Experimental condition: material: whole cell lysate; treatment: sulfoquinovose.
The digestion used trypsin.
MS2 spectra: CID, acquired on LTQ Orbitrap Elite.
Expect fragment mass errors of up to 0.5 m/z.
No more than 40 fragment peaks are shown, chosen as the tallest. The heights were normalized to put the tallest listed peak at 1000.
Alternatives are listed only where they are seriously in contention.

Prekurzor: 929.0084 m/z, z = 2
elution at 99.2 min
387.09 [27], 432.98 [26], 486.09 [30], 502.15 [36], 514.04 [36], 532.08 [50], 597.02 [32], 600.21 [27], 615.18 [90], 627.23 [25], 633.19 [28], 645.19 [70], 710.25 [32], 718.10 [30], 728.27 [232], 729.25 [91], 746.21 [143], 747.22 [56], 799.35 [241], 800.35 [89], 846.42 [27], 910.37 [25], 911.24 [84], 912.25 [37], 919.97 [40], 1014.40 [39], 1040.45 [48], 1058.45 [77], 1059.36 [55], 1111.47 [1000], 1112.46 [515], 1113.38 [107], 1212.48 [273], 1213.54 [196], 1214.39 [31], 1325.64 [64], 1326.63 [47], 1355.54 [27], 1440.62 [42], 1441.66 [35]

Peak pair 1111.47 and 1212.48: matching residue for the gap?
The separation is 101.01, consistent with threonine (T) at residue mass 101.05.

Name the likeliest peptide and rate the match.
- VGFLDLTPSQPTVDVLR (99%)

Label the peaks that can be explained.
387.09 → y3
502.15 → y4
514.04 → b5-H2O
532.08 → b5
627.23 → b6-H2O
645.19 → b6
728.27 → b7-H2O
729.25 → b7-H2O 13C
746.21 → b7
747.22 → b7 13C
799.35 → y7
800.35 → y7 13C
910.37 → y8-NH3
919.97 → precursor-H2O²⁺
1014.40 → y9
1040.45 → b10-H2O
1058.45 → b10
1059.36 → b10 13C
1111.47 → y10
1112.46 → y10 13C
1212.48 → y11
1213.54 → y11 13C
1325.64 → y12
1326.63 → y12 13C
1355.54 → b13
1440.62 → y13
1441.66 → y13 13C

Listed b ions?
b5, b6, b7, b10 and b13.